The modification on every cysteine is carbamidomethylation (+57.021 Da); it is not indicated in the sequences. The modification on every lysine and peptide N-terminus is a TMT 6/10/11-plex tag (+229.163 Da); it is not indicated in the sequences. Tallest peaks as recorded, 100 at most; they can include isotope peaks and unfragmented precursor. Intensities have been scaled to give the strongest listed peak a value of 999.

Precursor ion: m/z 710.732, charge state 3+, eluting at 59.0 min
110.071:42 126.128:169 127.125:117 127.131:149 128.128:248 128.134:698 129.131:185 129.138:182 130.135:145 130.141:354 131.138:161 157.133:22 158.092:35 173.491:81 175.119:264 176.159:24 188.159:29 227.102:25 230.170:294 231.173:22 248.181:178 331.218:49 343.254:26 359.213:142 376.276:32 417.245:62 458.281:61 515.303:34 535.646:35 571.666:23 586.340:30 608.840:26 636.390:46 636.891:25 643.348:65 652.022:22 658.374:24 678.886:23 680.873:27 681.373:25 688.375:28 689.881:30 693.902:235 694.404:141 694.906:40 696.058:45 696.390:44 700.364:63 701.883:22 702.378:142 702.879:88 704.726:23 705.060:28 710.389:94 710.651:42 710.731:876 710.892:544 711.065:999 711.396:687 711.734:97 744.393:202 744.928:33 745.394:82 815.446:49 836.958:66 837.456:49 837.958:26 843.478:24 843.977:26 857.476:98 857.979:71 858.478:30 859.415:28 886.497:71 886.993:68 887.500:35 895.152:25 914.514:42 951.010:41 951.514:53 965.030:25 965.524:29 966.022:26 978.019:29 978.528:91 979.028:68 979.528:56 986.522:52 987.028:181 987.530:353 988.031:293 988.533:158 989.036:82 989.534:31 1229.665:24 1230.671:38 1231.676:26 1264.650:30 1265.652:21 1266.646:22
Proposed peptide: EVGAGTAVKDTPEIER
Estimated confidence: confident
Chemical formula: C86[13C]8H158N22[15N]2O31
Explained intensity: 68%
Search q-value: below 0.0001
Precursor neutral mass: 2129.174 Da
Fragment annotation:
711.065 → precursor+++ 13C
710.731 → precursor+++
128.134 → reporter
711.396 → precursor+++ 13C2
130.141 → reporter
230.170 → intact tag
175.119 → y1
128.128 → reporter
693.902 → b10++
744.393 → y6
129.131 → reporter
129.138 → reporter
126.128 → reporter
131.138 → reporter
127.131 → reporter
130.135 → reporter
359.213 → b1
694.404 → b10++ 13C
127.125 → reporter
857.476 → b13++
711.734 → precursor+++ 13C3
745.394 → y6 13C
886.497 → y15++
857.979 → b13++ 13C
886.993 → y15++ 13C
836.958 → y14++
417.245 → y3
458.281 → b2
837.456 → y14++ 13C
815.446 → b7
331.218 → a1
636.390 → b9++
914.514 → b8
694.906 → b10++ 13C2
887.500 → y15++ 13C2
158.092 → y1-NH3
515.303 → b3
858.478 → b13++ 13C2
586.340 → b4
705.060 → precursor-H2O+++ 13C
859.415 → y7
837.958 → y14++ 13C2
608.840 → y8++
636.891 → b9++ 13C
227.102 → int(PE)
658.374 → y9++
704.726 → precursor-H2O+++
231.173 → intact tag 13C

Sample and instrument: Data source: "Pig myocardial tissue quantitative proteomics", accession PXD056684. Sample from Sus scrofa domesticus. Sample conditions: strain: Large White; material: myocardial tissue. Digestion enzyme: trypsin. Spectra were recorded on Orbitrap Fusion using HCD fragmentation.